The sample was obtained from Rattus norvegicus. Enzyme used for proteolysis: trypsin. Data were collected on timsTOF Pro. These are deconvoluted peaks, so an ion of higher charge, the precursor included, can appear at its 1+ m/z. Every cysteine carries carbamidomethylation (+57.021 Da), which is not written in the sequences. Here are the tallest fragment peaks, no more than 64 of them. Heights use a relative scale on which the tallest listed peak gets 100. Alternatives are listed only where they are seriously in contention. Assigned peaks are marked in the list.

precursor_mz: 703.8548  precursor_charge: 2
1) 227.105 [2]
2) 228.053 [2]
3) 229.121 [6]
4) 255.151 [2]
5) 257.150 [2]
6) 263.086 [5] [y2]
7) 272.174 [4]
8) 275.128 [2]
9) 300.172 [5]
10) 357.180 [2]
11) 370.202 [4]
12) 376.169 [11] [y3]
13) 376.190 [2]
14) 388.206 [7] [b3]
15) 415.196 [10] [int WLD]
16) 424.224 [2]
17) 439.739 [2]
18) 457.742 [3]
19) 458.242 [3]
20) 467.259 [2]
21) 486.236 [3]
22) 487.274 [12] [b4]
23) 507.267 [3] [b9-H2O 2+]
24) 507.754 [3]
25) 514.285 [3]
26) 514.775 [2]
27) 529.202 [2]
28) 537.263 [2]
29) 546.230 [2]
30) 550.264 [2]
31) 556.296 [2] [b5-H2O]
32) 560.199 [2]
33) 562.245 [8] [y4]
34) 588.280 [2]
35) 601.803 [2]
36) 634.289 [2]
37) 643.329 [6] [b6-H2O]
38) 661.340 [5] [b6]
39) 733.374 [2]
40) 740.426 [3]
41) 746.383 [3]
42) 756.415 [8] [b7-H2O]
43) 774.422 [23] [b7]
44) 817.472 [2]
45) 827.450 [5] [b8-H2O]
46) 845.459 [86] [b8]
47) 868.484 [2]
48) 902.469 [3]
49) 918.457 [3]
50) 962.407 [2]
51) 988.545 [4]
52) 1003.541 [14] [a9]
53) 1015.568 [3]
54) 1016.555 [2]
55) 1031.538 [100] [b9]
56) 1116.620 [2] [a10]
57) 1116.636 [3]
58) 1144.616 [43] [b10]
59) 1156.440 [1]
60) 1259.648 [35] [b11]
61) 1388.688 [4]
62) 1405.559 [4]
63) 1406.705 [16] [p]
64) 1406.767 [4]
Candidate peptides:
1. LHHVSSLAWLDE	very strong, 99%
Molecular formula: C64H95N17O19
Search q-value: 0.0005
Cleavage: one end was not made by the enzyme